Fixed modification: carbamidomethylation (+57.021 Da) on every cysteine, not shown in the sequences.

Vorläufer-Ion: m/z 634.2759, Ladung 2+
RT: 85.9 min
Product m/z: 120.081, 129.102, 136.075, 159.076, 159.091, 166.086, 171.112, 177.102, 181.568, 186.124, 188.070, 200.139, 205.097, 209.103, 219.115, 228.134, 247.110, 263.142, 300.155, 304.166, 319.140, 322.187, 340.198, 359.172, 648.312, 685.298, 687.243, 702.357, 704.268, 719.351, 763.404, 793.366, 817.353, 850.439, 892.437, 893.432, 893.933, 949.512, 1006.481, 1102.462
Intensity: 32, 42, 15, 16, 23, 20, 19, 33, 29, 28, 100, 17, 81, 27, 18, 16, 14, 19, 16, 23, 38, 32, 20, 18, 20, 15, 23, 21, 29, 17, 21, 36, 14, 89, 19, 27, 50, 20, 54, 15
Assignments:
159.076 → b2
159.091 → Imm-W
205.097 → y1
304.166 → y2
687.243 → b7-NH3
704.268 → b7
817.353 → b8
Matches:
1. SAGCDNVIM[Oxidation]VW, 0.99
Modified residues: oxidation on M9 | Calculated monoisotopic mass: 1266.5373 Da | Mass error: -0.0 ppm | Bond coverage: 5 of 10 | Protein match: Coronin-1A (CORO1A, P31146) | Protein's organism: Homo sapiens | Neutral mass: 1266.537 Da | Order not shown by the fragments: S1-A2, G3-V7

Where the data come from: Sampled organism(s): Homo sapiens. The proteins underwent chymotrypsin digestion. The spectra come from Orbitrap Eclipse, and fragmentation was by HCD.